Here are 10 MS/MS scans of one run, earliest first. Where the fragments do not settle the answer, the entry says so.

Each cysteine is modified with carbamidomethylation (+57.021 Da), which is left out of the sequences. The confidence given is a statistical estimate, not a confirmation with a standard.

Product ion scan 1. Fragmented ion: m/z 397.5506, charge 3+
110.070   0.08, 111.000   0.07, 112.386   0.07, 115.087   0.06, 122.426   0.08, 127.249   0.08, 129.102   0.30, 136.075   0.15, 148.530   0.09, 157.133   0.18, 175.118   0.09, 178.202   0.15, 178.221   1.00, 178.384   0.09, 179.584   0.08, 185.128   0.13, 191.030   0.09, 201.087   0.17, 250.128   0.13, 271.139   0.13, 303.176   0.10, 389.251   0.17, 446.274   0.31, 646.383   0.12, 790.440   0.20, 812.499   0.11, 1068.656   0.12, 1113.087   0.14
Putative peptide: LAESGSSLGK(gg)K
Estimated confidence: fairly high, 95%
Calculated monoisotopic mass: 1189.6303 Da | From protein: FAD synthase (FLAD1, Q8NFF5) | Order taken from the database: L1-A2, E3-S4, G5-S6, S7-L8, K10-K11
Assigned peaks:
mz,ion
129.102,y1-H2O
157.133,a2
185.128,b2
389.251,y2
446.274,y3
646.383,y5
790.440,y7

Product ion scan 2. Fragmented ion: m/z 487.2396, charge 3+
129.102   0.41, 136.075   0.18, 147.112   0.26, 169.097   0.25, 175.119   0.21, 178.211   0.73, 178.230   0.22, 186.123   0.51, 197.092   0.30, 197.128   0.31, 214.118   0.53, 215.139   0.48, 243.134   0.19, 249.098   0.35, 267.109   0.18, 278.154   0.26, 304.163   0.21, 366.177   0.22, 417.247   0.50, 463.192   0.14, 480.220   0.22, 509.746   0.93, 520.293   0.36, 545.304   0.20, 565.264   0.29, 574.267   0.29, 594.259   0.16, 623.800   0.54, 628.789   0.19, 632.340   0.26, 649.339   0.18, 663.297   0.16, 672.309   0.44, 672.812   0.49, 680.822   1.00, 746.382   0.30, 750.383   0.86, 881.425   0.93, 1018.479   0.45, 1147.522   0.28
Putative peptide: VNVEHMTEK(gg)MK
Estimated confidence: high, 99%
Calculated monoisotopic mass: 1458.6959 Da | From protein: ATP-dependent 6-phosphofructokinase, liver type (PFKL, P17858) | Order taken from the database: none
Assigned peaks:
mz,ion
129.102,y1-H2O
147.112,y1
186.123,a2
197.092,b2-NH3
214.118,b2
249.098,int. EH-H2O
267.109,int. EH
278.154,y2
366.177,int. VEH
480.220,int. NVEH
509.746,y7^2
520.293,y3
565.264,y8-H2O^2
574.267,y8^2
623.800,y9^2
649.339,y4
672.309,y10-NH3^2
672.812,y10-NH3^2 isotope
680.822,y10^2
750.383,y5
881.425,y6
1018.479,y7
1147.522,y8

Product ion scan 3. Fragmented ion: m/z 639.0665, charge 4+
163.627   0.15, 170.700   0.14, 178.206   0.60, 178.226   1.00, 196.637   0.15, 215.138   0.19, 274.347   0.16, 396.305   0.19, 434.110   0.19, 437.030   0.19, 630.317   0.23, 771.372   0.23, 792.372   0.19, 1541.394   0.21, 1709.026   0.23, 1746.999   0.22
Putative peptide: LETANK(gg)QLAEKEYEGSEDTRK
Estimated confidence: very low, 30%
Close rivals: LETANKQLAEK(gg)EYEGSEDTRK (very low, 30%); other (low, 40%)
Localization is not certain.
Assigned peaks (first sequence):
mz,ion
215.138,a2
630.317,y5-H2O
771.372,y13^2
792.372,y7

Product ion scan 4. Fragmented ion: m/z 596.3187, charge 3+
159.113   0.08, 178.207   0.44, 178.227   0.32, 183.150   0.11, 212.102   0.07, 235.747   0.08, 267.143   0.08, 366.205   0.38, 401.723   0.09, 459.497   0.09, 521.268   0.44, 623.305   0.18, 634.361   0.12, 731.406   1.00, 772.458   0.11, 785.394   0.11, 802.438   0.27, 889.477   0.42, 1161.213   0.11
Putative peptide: ASAK(gg)AQNLSAPITSASR
Estimated confidence: fairly high, 90%
Calculated monoisotopic mass: 1785.9333 Da | From protein: Alpha-tubulin N-acetyltransferase 1 (ATAT1, Q5SQI0) | Order taken from the database: A1-N7, T13-R17
Assigned peaks:
mz,ion
212.102,b3-H2O
366.205,y7^2
401.723,y8^2
521.268,y5
634.361,y6
731.406,y7
785.394,b7
802.438,y8
889.477,y9

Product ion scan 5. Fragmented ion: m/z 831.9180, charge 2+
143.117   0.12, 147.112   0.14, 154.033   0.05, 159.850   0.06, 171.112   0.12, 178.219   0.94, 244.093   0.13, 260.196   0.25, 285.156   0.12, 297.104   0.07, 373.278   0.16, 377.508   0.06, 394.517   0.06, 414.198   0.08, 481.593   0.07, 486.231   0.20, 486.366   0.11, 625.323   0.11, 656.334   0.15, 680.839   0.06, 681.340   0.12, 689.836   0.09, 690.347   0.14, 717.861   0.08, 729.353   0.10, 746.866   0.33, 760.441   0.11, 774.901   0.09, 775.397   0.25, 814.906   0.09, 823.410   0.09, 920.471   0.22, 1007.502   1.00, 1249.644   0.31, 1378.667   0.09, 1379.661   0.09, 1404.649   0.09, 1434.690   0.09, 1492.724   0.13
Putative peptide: AVNEK(gg)SCNCLLLK
Estimated confidence: high, 99%
Calculated monoisotopic mass: 1661.8229 Da | From protein: Alpha-enolase (ENO1, P06733) | Order taken from the database: A1-V2, N8-C9
Assigned peaks:
mz,ion
143.117,a2
147.112,y1
171.112,b2
244.093,int. NE
260.196,y2
285.156,b3
373.278,y3
414.198,b4
486.231,int. NEK(gg)
486.366,y4
625.323,y9^2
656.334,b5
680.839,y10-H2O^2
681.340,y10-NH3^2
689.836,y10^2
746.866,y11^2
760.441,y6
823.410,precursor-NH3^2
920.471,y7
1007.502,y8
1249.644,y9
1378.667,y10
1379.661,y10 isotope
1492.724,y11

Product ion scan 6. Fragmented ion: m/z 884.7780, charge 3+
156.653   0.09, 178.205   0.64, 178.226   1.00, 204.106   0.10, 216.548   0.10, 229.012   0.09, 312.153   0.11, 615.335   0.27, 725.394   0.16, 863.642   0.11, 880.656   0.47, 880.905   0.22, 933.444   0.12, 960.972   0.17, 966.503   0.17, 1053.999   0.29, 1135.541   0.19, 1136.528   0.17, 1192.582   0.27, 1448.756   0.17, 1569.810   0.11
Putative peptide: LGVLYWK(gg)LDADKYENDPELEK
Estimated confidence: low, 60%
Close rivals: LGVLYWKLDADK(gg)YENDPELEK (very low, 25%)
Localization is not certain.
From protein: Acireductone dioxygenase (ADI1, Q9BV57)
Assigned peaks (first sequence):
mz,ion
615.335,y5
960.972,y15^2
1053.999,y16^2
1135.541,y17^2
1136.528,y9

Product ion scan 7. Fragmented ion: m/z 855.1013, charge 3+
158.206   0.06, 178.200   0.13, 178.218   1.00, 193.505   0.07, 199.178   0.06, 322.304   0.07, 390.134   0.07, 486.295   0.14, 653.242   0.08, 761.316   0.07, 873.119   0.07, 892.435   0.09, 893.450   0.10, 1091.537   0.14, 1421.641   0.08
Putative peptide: IAK(gg)MIVSDIMQQAQYDQPLEK
Estimated confidence: low, 60%
Close rivals: other (low, 40%)
Assigned peaks:
mz,ion
486.295,y4
892.435,y7
1091.537,y9

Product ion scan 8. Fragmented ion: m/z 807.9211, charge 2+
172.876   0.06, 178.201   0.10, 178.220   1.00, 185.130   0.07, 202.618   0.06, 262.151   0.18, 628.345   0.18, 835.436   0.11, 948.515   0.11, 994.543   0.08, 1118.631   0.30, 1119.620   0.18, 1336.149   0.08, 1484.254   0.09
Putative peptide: DLMHGLITLMLDSR
Estimated confidence: fairly high, 90%
Calculated monoisotopic mass: 1613.8269 Da | From protein: Cytoskeleton-associated protein 5 (CKAP5, Q14008) | Order taken from the database: D1-M3, G5-L6, T8-L9, M10-D12, S13-R14
Assigned peaks:
mz,ion
262.151,y2
628.345,y11^2
835.436,y7
948.515,y8
994.543,b9
1118.631,y10

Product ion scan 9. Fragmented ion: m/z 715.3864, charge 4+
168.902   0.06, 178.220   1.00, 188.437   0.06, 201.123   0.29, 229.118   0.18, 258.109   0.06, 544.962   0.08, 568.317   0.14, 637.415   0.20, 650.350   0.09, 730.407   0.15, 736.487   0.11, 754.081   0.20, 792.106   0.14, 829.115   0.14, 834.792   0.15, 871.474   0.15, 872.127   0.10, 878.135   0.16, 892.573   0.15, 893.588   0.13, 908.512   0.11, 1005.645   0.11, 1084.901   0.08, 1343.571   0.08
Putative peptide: DLEQLAK(gg)MLGHSADETIGVVHLVLR
Estimated confidence: fairly high, 90%
Calculated monoisotopic mass: 2857.5120 Da | From protein: E3 ubiquitin-protein ligase RNF213 (RNF213, Q63HN8) | Order taken from the database: D1-L2, E3-L5, K7-M8, G10-T16, G18-V19, H21-R25
Assigned peaks:
mz,ion
201.123,a2
229.118,b2
258.109,int. EQ
568.317,y16^3
637.415,y5
730.407,y19^3
736.487,y6
754.081,y20^3
892.573,y8
908.512,y17^2
1005.645,y9

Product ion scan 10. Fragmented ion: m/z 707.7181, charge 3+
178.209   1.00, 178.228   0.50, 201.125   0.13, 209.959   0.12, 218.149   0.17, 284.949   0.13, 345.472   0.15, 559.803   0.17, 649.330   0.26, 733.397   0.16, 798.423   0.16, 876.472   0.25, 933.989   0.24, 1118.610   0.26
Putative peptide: AALSALESFLK(gg)QVSNMVAK
Estimated confidence: fairly high, 90%
Calculated monoisotopic mass: 2120.1300 Da | From protein: DNA-dependent protein kinase catalytic subunit (PRKDC, P78527) | Order taken from the database: A1-E7, S8-L10, Q12-V13, S14-V17, A18-K19
Assigned peaks:
mz,ion
201.125,y2-NH3
218.149,y2
559.803,y9^2
649.330,y6
733.397,y12^2
876.472,y8
1118.610,y9

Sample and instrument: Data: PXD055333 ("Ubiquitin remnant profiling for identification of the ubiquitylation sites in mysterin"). The biological source of the sample is Homo sapiens. Proteolytic enzyme: trypsin. Fragmentation was carried out by HCD, with Orbitrap Fusion Lumos as the instrument.